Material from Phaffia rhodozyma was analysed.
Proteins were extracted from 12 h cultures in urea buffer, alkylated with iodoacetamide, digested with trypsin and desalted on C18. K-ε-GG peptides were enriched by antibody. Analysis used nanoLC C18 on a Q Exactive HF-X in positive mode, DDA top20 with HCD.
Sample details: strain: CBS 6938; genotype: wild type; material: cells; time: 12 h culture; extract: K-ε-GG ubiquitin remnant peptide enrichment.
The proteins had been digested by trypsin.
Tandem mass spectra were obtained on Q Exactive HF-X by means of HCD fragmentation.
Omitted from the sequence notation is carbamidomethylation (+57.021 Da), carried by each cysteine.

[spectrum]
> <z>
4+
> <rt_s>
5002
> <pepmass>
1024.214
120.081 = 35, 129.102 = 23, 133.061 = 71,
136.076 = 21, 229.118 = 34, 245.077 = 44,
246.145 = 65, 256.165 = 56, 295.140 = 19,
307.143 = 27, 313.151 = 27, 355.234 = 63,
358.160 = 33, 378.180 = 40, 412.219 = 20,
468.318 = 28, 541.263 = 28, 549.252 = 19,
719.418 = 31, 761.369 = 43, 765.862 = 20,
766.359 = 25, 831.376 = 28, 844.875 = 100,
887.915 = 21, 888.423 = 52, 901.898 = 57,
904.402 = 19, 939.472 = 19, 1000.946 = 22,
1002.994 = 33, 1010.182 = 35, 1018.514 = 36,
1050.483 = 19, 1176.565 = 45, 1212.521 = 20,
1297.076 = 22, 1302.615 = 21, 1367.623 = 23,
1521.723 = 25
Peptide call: KQMEGADAEKAEDEGVPSQVESFEVEDEANK[GG]LDELN, possible
Measured neutral mass: 4092.827 Da
Annotated peaks: 120.08 (b2-H2O^2+), 133.06 (y1), 229.12 (y2-NH3), 246.15 (y2), 295.14 (internal PSQ-H2O), 313.15 (internal PSQ), 358.16 (y3-NH3), 412.22 (internal VPSQ), 541.26 (internal PSQVE), 844.88 (b16^2+), 1000.95 (b19^2+), 1050.48 (b20^2+)